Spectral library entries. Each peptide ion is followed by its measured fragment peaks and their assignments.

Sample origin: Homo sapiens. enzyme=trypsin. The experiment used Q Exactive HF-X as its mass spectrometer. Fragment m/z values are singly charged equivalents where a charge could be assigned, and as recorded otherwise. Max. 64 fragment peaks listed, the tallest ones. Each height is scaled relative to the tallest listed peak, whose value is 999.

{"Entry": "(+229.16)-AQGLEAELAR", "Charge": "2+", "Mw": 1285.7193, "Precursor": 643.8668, "mz": [101.071, 102.055, 110.072, 112.087, 114.066, 115.087, 116.071, 120.081, 136.076, 158.093, 167.118, 169.134, 173.150, 175.119, 175.157, 176.160, 186.153, 188.160, 195.113, 197.129, 201.088, 229.130, 230.171, 246.157, 249.124, 273.213, 277.119, 284.161, 301.208, 342.215, 359.213, 359.241, 376.277, 401.272, 429.267, 486.289, 559.322, 571.378, 599.373, 601.388, 688.367, 700.421, 728.416, 799.452, 802.383, 858.471, 900.502, 928.497, 969.504, 986.532, 1002.501, 1041.582, 1057.567, 1101.565, 1112.584, 1114.588, 1128.602, 1131.612, 1188.657, 1198.620, 1222.686, 1269.710, 1286.729, 1295.674], "int": [29, 121, 154, 51, 35, 37, 43, 196, 193, 112, 30, 82, 54, 523, 31, 32, 48, 49, 58, 43, 45, 90, 714, 66, 152, 130, 124, 33, 186, 51, 48, 155, 68, 31, 89, 94, 136, 50, 139, 32, 30, 37, 287, 171, 89, 95, 42, 292, 42, 70, 115, 66, 80, 34, 57, 40, 273, 492, 68, 118, 59, 42, 999, 153], "ann": ["Q immonium", "E immonium", "", "R-NH3 immonium", "", "", "", "", "", "y1-NH3+", "", "", "", "y1+", "", "", "", "", "", "", "", "y2-NH3+", "tag ion", "y2+", "", "a1+", "", "", "b1+", "y3-NH3+", "", "y3+", "", "a2+", "b2+", "b3+", "y5+", "a4+", "b4+", "", "y6+", "a5+", "b5+", "b6+", "", "y8+", "a7+", "b7+", "y9-NH3+", "y9+", "", "b8+", "", "", "", "", "", "", "", "", "", "", "precursor+", ""]}
Estimated confidence: confident, 99%

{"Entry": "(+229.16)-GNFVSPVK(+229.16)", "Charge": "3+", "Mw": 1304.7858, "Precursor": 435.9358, "mz": [102.055, 110.072, 120.081, 124.076, 136.076, 157.098, 167.082, 169.134, 173.150, 175.119, 175.157, 176.160, 185.093, 186.154, 187.108, 188.160, 197.129, 215.124, 230.171, 247.197, 248.181, 252.145, 273.212, 275.229, 287.193, 301.208, 304.219, 315.261, 329.236, 330.271, 331.255, 343.255, 356.214, 359.250, 360.137, 373.241, 376.277, 386.261, 400.233, 401.236, 447.314, 456.340, 475.345, 485.329, 504.313, 520.310, 548.305, 572.398, 602.351, 619.378, 647.373, 659.431, 690.417, 706.410, 716.396, 734.406, 785.453, 870.604, 917.657], "int": [14, 116, 452, 11, 47, 90, 11, 187, 18, 54, 11, 19, 50, 15, 27, 24, 31, 34, 383, 11, 43, 16, 14, 12, 95, 15, 17, 14, 15, 14, 14, 21, 15, 19, 26, 167, 860, 17, 13, 930, 23, 12, 512, 27, 12, 821, 999, 608, 24, 98, 132, 261, 12, 21, 45, 69, 27, 74, 13], "ann": ["", "", "F immonium", "", "", "int SP-CO", "int SP-H2O", "int PV-CO", "", "", "", "", "int SP", "", "int VS", "", "int PV", "", "tag ion", "", "", "", "", "", "b1+", "", "", "", "", "", "", "", "", "y1-NH3+", "", "a2+", "y1+", "", "", "b2+", "", "", "y2+", "", "", "a3+", "b3+", "y3+", "", "a4+", "b4+", "y4+", "", "a5+", "b5-H2O+", "b5+", "", "", ""]}
Estimated confidence: confident, 99%